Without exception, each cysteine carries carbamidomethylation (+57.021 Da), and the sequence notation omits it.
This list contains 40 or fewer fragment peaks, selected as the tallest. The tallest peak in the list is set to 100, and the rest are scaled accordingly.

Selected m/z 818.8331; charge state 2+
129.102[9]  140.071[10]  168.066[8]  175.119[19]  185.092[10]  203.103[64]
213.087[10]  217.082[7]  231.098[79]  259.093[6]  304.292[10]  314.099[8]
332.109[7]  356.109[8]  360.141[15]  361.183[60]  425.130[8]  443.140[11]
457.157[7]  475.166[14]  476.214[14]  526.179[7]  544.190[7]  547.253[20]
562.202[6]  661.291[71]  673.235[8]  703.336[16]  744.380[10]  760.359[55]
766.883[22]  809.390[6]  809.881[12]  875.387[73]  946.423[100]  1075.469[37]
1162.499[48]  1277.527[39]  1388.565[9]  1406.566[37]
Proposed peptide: TEEDSEADVNADGER
Reliability: near certain
Modifications: none
Calculated monoisotopic mass: 1635.6496 Da
Intensity explained: 85%
Bonds covered: 12 of 14
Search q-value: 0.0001
Source protein: DNA replication licensing factor MCM2 (TGGT1_214970, S7W5U3)
Position in protein: 17-31
Measured neutral mass: 1635.652 Da
Annotated peaks:
y1	175.119
a2	203.103
b2-H2O	213.087
SE internal	217.082
b2	231.098
EE internal	259.093
EDS-H2O internal	314.099
EDS internal	332.109
b3	360.141
y3	361.183
b4-H2O	457.157
b4	475.166
y4	476.214
b5-H2O	544.190
y5	547.253
b5	562.202
y6	661.291
b6-H2O	673.235
y7	760.359
y8	875.387
y9	946.423
y10	1075.469
y11	1162.499
y12	1277.527
y13-H2O	1388.565
y13	1406.566

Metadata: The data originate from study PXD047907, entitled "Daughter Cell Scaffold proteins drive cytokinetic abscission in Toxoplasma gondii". Source species: Toxoplasma gondii GT1. enzyme=trypsin. The instrument in this experiment was Q Exactive.